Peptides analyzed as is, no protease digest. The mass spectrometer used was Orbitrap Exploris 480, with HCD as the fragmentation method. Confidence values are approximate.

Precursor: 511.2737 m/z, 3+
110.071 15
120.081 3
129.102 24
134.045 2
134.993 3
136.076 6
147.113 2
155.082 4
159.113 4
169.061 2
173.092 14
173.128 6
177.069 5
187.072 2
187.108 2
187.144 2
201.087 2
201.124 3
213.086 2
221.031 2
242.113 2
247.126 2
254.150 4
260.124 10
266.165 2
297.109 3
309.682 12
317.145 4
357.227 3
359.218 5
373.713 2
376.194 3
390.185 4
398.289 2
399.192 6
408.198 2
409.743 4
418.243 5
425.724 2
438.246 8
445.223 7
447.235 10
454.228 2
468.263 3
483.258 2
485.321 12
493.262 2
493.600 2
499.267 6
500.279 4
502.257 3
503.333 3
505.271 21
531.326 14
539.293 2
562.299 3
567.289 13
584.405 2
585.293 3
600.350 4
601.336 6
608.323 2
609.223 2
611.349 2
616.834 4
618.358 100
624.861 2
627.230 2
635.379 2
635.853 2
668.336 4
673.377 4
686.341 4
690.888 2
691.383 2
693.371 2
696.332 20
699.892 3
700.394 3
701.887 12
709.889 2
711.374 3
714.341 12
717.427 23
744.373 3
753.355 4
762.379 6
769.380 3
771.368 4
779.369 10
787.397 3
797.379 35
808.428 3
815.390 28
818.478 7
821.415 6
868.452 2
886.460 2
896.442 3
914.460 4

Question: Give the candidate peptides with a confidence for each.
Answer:
1) EGIREETVSLRKD (confidence 99%)

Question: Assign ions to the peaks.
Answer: y1 = 134.045, internal VS-CO = 159.113, b2-H2O = 169.061, internal TV-CO = 173.128, b2 = 187.072, internal VS = 187.108, internal TV = 201.124, y4 2+ = 266.165, y5 2+ = 309.682, internal SLR = 357.227, y6 2+ = 359.218, internal LRK = 398.289, b7-H2O 2+ = 399.192, b7 2+ = 408.198, y7 2+ = 409.743, y3 = 418.243, b4-H2O = 438.246, y12 3+ = 468.263, internal SLRK = 485.321, precursor-H2O 3+ = 505.271, y4 = 531.326, b5-H2O = 567.289, b5 = 585.293, y5-H2O = 600.350, y5-NH3 = 601.336, y10-NH3 2+ = 608.323, y10 2+ = 616.834, y5 = 618.358, y11 2+ = 673.377, b12-H2O 2+ = 690.888, b12-NH3 2+ = 691.383, y12-NH3 2+ = 693.371, b6-H2O = 696.332, b12 2+ = 699.892, y6-NH3 = 700.394, y12 2+ = 701.887, b6 = 714.341, y6 = 717.427, a7 = 787.397, b7-H2O = 797.379, b7 = 815.390, y7 = 818.478, a8 = 886.460, b8-H2O = 896.442, b8 = 914.460